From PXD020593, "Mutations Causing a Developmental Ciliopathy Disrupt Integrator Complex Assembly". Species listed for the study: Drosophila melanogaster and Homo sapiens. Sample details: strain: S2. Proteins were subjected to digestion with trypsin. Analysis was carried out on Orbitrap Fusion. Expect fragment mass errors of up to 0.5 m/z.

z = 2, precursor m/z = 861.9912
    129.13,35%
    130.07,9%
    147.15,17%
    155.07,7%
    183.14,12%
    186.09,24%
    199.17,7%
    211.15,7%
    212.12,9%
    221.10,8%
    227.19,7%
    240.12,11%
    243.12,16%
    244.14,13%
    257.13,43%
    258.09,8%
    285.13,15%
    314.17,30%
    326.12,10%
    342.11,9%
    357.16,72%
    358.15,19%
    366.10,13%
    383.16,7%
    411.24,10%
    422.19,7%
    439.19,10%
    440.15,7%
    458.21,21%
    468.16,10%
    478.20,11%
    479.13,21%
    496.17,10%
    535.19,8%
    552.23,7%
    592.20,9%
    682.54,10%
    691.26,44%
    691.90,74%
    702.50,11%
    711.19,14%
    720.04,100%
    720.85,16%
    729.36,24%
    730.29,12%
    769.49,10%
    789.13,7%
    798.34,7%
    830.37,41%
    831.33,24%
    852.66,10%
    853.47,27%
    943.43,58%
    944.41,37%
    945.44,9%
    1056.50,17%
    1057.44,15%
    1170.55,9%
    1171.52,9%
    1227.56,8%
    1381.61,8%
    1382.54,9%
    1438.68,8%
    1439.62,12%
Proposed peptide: GAGVGPGGNILTGTLTPIK
Confidence: high
PTMs: none
Chemical formula: C76H131N21O24
Matched intensity: 72%
Cleavages seen: 14 of 18
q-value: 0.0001
Order taken from the database: G1-A2, G13-L15, P17-I18
Matched peaks:
129.13 b2
147.15 y1
186.09 b3
243.12 y2-NH3
257.13 a4
285.13 b4
314.17 a5
342.11 b5
357.16 y3
358.15 y3 isotope
411.24 a6
422.19 b6-NH3
439.19 b6
458.21 y4
468.16 a7
478.20 b7-H2O
496.17 b7
535.19 b8-H2O
682.54 y14-H2O++
691.90 y14++
720.04 y15++
729.36 y7
730.29 y7 isotope
769.49 y16++
798.34 y17++
830.37 y8
831.33 y8 isotope
943.43 y9
944.41 y9 isotope
1056.50 y10
1057.44 y10 isotope
1170.55 y11
1227.56 y12
1381.61 y14
1382.54 y14 isotope
1438.68 y15